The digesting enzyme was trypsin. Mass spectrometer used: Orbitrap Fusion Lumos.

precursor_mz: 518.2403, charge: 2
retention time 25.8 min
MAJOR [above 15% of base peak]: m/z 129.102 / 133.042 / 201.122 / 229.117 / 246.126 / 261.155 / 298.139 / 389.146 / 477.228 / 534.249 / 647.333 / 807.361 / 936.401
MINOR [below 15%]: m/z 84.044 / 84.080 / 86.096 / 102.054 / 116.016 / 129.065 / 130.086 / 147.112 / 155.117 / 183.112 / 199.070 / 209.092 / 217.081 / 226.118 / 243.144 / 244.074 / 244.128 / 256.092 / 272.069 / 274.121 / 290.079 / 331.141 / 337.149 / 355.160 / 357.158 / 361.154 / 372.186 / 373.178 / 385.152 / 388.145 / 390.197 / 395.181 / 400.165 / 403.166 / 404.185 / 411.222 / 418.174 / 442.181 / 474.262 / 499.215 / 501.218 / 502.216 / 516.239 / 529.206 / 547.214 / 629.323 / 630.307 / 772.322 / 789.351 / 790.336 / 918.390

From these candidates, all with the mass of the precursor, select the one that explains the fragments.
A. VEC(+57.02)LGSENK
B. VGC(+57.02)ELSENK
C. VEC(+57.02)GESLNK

A.

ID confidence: 0.99
Interpreted peaks:
201.122,a2
807.361,y7
534.249,y5
229.117,b2
647.333,y6
261.155,y2
246.126,int C(+57.02)L-28
133.042,imm C(cam)
936.401,y8
389.146,b3
129.102,y1-18
477.228,y4
272.069,int EC(+57.02)-18
404.185,y7^2
918.390,y8-18
244.128,y2-17
102.054,imm E
274.121,int C(+57.02)L
790.336,y7-17
372.186,y3-18
290.079,int EC(+57.02)
331.141,int C(+57.02)LG
516.239,y5-18
390.197,y3
147.112,y1
789.351,y7-18
86.096,imm L/I
385.152,int EC(+57.02)L-18
84.080,imm K-17
84.044,imm E-18
199.070,int SE-18
130.086,y1-17
361.154,a3
418.174,int C(+57.02)LGS
395.181,y7-18^2
388.145,int GSEN
243.144,y2-18
629.323,y6-18
217.081,int SE
403.166,int EC(+57.02)L
630.307,y6-17